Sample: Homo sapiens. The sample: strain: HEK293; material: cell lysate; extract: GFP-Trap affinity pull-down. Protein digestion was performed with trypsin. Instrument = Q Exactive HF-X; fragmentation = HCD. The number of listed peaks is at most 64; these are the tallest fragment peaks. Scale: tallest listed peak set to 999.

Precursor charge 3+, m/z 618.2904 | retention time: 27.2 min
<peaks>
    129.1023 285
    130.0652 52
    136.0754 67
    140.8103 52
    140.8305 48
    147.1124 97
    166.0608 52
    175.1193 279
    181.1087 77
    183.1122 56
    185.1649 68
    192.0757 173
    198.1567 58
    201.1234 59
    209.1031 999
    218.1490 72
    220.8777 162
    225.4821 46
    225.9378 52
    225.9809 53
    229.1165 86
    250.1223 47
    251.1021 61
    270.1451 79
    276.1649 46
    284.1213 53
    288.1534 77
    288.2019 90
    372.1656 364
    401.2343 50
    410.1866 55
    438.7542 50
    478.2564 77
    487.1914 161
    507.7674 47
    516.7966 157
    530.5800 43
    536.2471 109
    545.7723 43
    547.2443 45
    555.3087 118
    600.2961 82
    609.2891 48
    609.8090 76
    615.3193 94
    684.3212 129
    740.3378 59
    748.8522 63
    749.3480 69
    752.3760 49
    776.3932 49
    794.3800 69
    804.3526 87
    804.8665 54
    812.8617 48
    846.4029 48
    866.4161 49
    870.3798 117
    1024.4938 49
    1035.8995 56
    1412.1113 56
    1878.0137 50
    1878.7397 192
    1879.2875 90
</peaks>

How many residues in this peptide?
Number of residues: 15.

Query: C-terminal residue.
Arginine, i.e. R.

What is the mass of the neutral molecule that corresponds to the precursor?
Evaluating 3 × (m/z − 1.00728) gives 1851.849 Da.

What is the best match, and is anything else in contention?
LDQEMEQLNHHTTTR
Certainty: high

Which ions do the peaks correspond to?
  175.12 y1+
  201.12 a2+
  229.12 b2+
  276.16 y2+
  478.26 y4+
  545.77 y9-NH3++
  609.81 y10-H2O++
  615.32 y5+
  684.32 y11++
  740.34 y12-NH3++
  748.85 y12++
  749.35 y12++ M+1
  752.38 y6+
  804.35 y13-NH3++
  812.86 y13++
  866.42 y7+
  870.38 y14++

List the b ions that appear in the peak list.
b2.

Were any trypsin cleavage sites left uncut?
None.

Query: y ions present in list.
y1, y2, y4, y5, y6, y7, y11, y12, y13 and y14.